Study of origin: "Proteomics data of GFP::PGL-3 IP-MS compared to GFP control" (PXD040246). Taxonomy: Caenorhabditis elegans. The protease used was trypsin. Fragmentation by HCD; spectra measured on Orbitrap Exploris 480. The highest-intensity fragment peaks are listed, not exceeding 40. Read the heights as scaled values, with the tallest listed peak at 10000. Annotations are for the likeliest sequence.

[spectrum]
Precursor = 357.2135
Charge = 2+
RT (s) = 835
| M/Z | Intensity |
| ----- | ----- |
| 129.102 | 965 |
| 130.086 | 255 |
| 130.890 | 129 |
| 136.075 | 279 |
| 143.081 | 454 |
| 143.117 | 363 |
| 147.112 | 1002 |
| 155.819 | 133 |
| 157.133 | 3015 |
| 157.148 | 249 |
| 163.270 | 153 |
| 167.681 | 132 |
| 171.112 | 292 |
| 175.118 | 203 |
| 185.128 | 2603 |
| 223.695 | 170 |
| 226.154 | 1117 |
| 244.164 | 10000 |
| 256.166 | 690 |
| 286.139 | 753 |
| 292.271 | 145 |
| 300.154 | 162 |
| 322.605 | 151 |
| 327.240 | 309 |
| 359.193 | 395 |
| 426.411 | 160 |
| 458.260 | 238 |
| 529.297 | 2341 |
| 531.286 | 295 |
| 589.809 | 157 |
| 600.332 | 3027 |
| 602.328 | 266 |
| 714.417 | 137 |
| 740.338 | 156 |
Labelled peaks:
ion	m/z
y1-18	129.102
y1-17	130.086
internal-AA	143.081
internal-AV-28	143.117
y1	147.112
a2	157.133
internal-AV	171.112
b2	185.128
y2-18	226.154
y2	244.164
b3	256.166
internal-AVD	286.139
y3	359.193
y4	458.260
y5	529.297
y6	600.332
Leading candidate: IAAVDPK (0.99)
Modifications: none | Calculated mass: 712.4119 Da | Precursor mass error: +0.7 ppm | Matched intensity: 89% | Bonds covered: 6 of 6 | Species: Caenorhabditis elegans